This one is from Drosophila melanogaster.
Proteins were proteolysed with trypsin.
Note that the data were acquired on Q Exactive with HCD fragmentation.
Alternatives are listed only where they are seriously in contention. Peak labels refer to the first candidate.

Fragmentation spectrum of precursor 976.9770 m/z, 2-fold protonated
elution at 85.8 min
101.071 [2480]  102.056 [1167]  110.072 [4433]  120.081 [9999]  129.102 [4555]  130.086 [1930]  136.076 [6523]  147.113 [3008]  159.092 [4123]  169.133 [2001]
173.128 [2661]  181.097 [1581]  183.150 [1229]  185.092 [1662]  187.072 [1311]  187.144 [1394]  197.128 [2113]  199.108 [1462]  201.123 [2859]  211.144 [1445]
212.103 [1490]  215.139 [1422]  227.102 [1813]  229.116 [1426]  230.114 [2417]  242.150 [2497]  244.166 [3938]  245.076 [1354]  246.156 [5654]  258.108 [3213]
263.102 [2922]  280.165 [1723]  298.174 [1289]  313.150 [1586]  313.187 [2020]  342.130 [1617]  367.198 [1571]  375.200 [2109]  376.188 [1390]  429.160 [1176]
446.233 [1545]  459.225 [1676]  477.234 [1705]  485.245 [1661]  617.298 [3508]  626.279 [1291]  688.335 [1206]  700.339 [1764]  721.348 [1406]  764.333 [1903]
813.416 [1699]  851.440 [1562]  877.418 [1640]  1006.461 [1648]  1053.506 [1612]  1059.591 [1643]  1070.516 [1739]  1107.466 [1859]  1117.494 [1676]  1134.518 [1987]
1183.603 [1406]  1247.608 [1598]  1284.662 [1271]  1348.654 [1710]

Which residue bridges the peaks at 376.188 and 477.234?
Taking the difference yields 101.046, in agreement with threonine (T), residue mass 101.048.

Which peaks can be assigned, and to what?
101.071 immonium Q; 102.056 immonium E; 120.081 immonium F; 129.102 y1-H2O; 130.086 y1-NH3; 147.113 y1; 263.102 b2; 375.200 y4; 376.188 b3; 446.233 y5; 459.225 b4-H2O; 477.234 b4; 617.298 y7; 688.335 b6-H2O; 700.339 y8-CH4SO; 764.333 y8; 813.416 y9-CH4SO; 877.418 y9; 1006.461 y10; 1070.516 y11-CH4SO; 1117.494 y11-NH3; 1134.518 y11; 1183.603 y12-CH4SO; 1247.608 y12; 1284.662 y13-CH4SO; 1348.654 y13

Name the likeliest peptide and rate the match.
FDLTQTIQELM(ox)GNAGGNK (secure)